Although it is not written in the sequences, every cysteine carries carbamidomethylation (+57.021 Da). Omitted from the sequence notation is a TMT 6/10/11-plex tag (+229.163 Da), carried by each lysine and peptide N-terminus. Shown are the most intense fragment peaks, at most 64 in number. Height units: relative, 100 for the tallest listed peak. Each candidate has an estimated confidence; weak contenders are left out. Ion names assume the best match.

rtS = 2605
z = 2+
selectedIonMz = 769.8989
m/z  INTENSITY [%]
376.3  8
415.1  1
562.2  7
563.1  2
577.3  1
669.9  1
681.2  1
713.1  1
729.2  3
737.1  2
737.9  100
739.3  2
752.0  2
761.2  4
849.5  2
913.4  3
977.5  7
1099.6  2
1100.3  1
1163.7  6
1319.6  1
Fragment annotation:
y1+ +K 376.3
b10+ 1163.7
Best match: ANM[+15.9949]GAATDADK (firm, 99%)
Chemical formula: C57[13C]8H109N15[15N]2O23S
Error: +1.3 ppm
Intensity explained: 9%
Bond coverage: 1 of 10
Organism: Paratrimastix pyriformis
Measured neutral mass: 1537.783 Da

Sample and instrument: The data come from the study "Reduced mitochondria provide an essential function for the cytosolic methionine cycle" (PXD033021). The sample was obtained from Paratrimastix pyriformis. Sample conditions: material: cells; tmt channels: differential centrifugation subcellular fractions (LOPIT). Digestion was done with trypsin. Fragmentation was carried out by CID, with Orbitrap Fusion as the instrument. MS2 resolution: low (0.5 m/z tolerance).